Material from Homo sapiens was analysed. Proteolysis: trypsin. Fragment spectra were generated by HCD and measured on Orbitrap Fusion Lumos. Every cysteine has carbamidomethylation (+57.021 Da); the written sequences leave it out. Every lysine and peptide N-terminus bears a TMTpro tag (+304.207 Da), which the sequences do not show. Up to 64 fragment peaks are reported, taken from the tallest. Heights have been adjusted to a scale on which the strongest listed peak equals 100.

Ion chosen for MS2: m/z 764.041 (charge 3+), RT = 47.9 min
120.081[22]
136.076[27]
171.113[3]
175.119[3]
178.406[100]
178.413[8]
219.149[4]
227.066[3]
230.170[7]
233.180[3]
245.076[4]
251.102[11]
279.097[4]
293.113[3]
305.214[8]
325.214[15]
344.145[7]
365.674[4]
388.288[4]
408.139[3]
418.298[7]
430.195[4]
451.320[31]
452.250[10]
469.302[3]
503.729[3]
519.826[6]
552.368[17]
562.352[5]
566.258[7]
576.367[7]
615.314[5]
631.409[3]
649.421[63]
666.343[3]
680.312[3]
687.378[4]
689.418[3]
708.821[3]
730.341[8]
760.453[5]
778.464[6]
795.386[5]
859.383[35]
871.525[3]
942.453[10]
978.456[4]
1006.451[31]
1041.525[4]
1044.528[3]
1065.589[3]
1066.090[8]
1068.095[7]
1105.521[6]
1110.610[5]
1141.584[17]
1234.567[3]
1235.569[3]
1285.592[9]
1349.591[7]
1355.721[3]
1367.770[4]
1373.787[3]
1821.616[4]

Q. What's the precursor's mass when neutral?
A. From (m/z − 1.00728) × 3 we get 2289.101 Da.

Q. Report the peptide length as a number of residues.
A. Residues: 13.

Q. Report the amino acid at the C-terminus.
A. K, that is, lysine.

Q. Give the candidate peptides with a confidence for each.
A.
  M(ox)YDEFVEDYEPTK, 99%

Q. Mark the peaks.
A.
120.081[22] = imm. F
136.076[27] = imm. Y
171.113[3] = unassigned
175.119[3] = unassigned
178.406[100] = unassigned
178.413[8] = unassigned
219.149[4] = unassigned
227.066[3] = DE-H2O internal
230.170[7] = unassigned
233.180[3] = unassigned
245.076[4] = DE internal
251.102[11] = YD-CO internal
279.097[4] = YD internal
293.113[3] = YE internal
305.214[8] = whole tag
325.214[15] = y3++
344.145[7] = VED internal
365.674[4] = unassigned
388.288[4] = unassigned
408.139[3] = YDE internal
418.298[7] = unassigned
430.195[4] = unassigned
451.320[31] = y1+
452.250[10] = b1+
469.302[3] = unassigned
503.729[3] = unassigned
519.826[6] = unassigned
552.368[17] = y2+
562.352[5] = unassigned
566.258[7] = unassigned
576.367[7] = unassigned
615.314[5] = b2+
631.409[3] = y3-H2O+
649.421[63] = y3+
666.343[3] = b3-CH4SO+
680.312[3] = unassigned
687.378[4] = unassigned
689.418[3] = unassigned
708.821[3] = unassigned
730.341[8] = b3+
760.453[5] = y4-H2O+
778.464[6] = y4+
795.386[5] = b4-CH4SO+
859.383[35] = b4+
871.525[3] = unassigned
942.453[10] = b5-CH4SO+
978.456[4] = a5+
1006.451[31] = b5+
1041.525[4] = b6-CH4SO+
1044.528[3] = unassigned
1065.589[3] = unassigned
1066.090[8] = unassigned
1068.095[7] = unassigned
1105.521[6] = b6+
1110.610[5] = unassigned
1141.584[17] = unassigned
1234.567[3] = b7+
1235.569[3] = b7+ isotope
1285.592[9] = b8-CH4SO+
1349.591[7] = b8+
1355.721[3] = unassigned
1367.770[4] = unassigned
1373.787[3] = unassigned
1821.616[4] = unassigned